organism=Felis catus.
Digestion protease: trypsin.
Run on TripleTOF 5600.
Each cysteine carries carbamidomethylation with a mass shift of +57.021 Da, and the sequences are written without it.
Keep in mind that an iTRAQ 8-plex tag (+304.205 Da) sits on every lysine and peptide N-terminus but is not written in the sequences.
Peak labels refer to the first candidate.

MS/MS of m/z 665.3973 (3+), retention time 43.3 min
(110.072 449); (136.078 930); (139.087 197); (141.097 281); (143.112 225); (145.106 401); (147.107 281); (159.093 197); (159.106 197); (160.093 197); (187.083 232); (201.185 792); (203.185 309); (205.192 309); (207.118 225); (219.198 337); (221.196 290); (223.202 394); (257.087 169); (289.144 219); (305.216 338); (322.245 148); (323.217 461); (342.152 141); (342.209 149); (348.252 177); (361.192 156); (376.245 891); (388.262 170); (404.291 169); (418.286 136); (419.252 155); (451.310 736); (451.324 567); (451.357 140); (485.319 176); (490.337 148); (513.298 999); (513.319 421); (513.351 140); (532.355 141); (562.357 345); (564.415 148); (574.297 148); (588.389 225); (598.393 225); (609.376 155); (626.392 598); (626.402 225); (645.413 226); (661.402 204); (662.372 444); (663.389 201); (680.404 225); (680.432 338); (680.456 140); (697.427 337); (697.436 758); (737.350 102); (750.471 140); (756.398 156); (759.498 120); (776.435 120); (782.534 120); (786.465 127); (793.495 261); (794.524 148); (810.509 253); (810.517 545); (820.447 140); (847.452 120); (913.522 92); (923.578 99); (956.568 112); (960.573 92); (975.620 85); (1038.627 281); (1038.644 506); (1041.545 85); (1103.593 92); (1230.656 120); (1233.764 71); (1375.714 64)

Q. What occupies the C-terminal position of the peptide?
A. Lysine (K)

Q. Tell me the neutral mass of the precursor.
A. Taking the proton mass 1.00728 off the m/z and then multiplying by 3 gives 1993.170 Da.

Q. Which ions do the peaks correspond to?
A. immonium H (110.072) | immonium Y (136.078) | a1 (348.252) | b1 (376.245) | y1 (451.324) | a2 (485.319) | b2 (513.319) | y2-NH3 (562.357) | a3 (598.393) | b3 (626.392) | y3-NH3 (663.389) | y3 (680.432) | b4 (697.427) | y4 (793.495) | b5 (810.517) | y5 (956.568) | b7 (1038.627)

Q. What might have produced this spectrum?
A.
- AHLALIDYLTQK [0.99]

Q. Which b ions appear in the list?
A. b1, b2, b3, b4, b5 and b7.

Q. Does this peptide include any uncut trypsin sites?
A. Missed sites: 0.

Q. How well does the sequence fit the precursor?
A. Against the calculated m/z of 665.4013, the error is -6.1 ppm.